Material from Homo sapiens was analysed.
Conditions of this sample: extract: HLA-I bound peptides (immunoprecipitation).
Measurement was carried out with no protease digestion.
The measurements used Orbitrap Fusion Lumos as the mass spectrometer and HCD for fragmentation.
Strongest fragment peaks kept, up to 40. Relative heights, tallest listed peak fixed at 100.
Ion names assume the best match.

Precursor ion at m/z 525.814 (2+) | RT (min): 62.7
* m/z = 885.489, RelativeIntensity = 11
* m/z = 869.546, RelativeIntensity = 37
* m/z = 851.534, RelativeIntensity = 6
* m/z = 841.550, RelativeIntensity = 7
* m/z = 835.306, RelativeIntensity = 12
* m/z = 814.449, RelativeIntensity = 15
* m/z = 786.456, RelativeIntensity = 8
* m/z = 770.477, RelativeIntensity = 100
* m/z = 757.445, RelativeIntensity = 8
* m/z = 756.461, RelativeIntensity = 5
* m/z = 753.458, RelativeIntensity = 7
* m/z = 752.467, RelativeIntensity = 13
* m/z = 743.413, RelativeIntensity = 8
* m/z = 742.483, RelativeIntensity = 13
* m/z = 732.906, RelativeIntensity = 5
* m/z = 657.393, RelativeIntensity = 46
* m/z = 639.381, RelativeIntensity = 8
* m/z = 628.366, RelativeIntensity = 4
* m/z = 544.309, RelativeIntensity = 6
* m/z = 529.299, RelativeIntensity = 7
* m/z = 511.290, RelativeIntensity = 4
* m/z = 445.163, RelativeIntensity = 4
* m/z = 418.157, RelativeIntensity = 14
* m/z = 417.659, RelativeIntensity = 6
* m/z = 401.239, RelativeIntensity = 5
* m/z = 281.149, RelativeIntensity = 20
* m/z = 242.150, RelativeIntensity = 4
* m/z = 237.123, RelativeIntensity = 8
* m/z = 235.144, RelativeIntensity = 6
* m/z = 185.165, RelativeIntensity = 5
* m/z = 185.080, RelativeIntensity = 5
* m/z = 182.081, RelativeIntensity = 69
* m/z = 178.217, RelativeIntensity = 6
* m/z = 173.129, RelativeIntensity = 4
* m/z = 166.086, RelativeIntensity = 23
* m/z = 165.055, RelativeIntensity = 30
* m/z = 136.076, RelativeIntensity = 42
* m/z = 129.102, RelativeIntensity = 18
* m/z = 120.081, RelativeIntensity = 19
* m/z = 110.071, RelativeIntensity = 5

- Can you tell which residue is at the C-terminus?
  Y = tyrosine.

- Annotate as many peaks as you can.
  b7 (770.477), y1 (182.081), b6 (657.393), imm Y (136.076), b8 (869.546), y2 (281.149), a7 (742.483), b7-H2O (752.467), b6-H2O (639.381), b7-NH3 (753.458), a8 (841.550), b5 (544.309), b8-H2O (851.534), int. SSLL (401.239), int. IQ (242.150)

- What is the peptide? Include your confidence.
  KIQSSLLVY (secure, 99%)

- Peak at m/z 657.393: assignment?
  The signal at m/z 657.393 is annotated b6: the first 6 residues (KIQSSL), charge 1+.

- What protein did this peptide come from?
  Peroxisomal carnitine O-octanoyltransferase (CROT, Q9UKG9), residues 268 to 276.

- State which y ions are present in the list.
  y1 and y2.

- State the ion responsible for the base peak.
  m/z 770.477 is identified as b7, representing the first 7 residues (KIQSSLL), charge 1+.